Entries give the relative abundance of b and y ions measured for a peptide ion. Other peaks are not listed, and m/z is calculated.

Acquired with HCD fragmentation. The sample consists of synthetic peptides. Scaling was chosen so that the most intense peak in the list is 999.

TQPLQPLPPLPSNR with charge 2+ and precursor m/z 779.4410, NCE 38
175.119 294 y1
230.114 316 b2
327.166 70 b3
390.722 90 y7++
473.247 189 y4
780.436 502 y7
893.520 85 y8
990.573 999 y9
1118.632 92 y10
1328.769 211 y12

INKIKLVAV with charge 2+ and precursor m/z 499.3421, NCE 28
118.086 350 y1
189.123 852 y2
228.134 475 b2
288.192 57 y3
356.229 162 b3
385.779 258 y7++
401.276 54 y4
405.284 185 b7++
440.803 485 b8++
442.800 999 y8++
469.313 231 b4
529.371 312 y5
597.408 105 b5
642.455 561 y6
710.492 192 b6
770.550 876 y7
809.561 572 b7
880.598 293 b8
884.593 272 y8

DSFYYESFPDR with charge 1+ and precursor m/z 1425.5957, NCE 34
175.119 999 y1
203.066 15 b2
350.135 210 b3
387.199 234 y3
513.198 178 b4
534.267 84 y4
621.299 389 y5
676.261 51 b5
750.342 30 y6
805.304 20 b6
892.336 21 b7
913.405 25 y7
1310.569 39 y10

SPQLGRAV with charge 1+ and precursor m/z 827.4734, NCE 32
185.092 149 b2
313.151 499 b3
345.224 64 y3
402.246 176 y4
426.235 583 b4
483.256 197 b5
515.330 172 y5
639.357 999 b6
643.389 156 y6
710.394 392 b7
740.441 177 y7

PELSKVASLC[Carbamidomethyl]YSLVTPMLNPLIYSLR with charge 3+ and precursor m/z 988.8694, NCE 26
175.119 89 y1
227.103 102 b2
340.187 85 b3
375.235 34 y3
431.263 32 y7++
538.298 119 y4
543.287 38 b10++
555.314 78 b5
624.818 61 b11++
651.382 44 y5
654.382 90 b6
658.873 374 y11++
668.334 158 b12++
709.397 247 y12++
724.876 151 b13++
774.411 92 b14++
812.451 81 b8
824.934 159 b15++
861.519 334 y7
925.535 84 b9
975.562 240 y8
995.523 93 b18++
1085.566 73 b10
1088.646 96 y9
1219.687 77 y10
1248.629 81 b11
1316.740 999 y11
1335.661 80 b12
1417.787 413 y12
1516.856 111 y13
1547.814 74 b14
1648.861 81 b15

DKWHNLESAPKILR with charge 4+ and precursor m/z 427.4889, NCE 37
175.119 636 y1
201.147 28 y3++
244.129 55 b2
265.195 26 y4++
284.137 40 b4++
288.203 557 y2
313.721 557 y5++
341.159 155 b5++
349.240 72 y6++
392.756 82 y7++
397.701 56 b6++
401.287 999 y3
426.582 92 y11+++
430.208 40 b3
457.277 61 y8++
462.222 58 b7++
505.738 53 b8++
513.819 66 y9++
529.382 571 y4
567.267 92 b4
570.840 21 y10++
626.435 723 y5
639.370 45 y11++
681.310 58 b5
697.472 100 y6
784.504 252 y7
913.547 139 y8
1026.631 30 y9

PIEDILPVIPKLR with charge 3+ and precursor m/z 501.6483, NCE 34
175.119 94 y1
211.144 139 b2
257.179 156 y4++
288.203 30 y2
313.721 39 y5++
340.187 91 b3
411.782 235 y7++
416.298 55 y3
455.214 306 b4
468.324 41 y8++
513.351 999 y4
568.298 303 b5
626.435 212 y5
646.900 26 y11++
681.382 330 b6
725.503 108 y6
778.435 34 b7
822.556 661 y7
877.503 54 b8
935.640 47 y8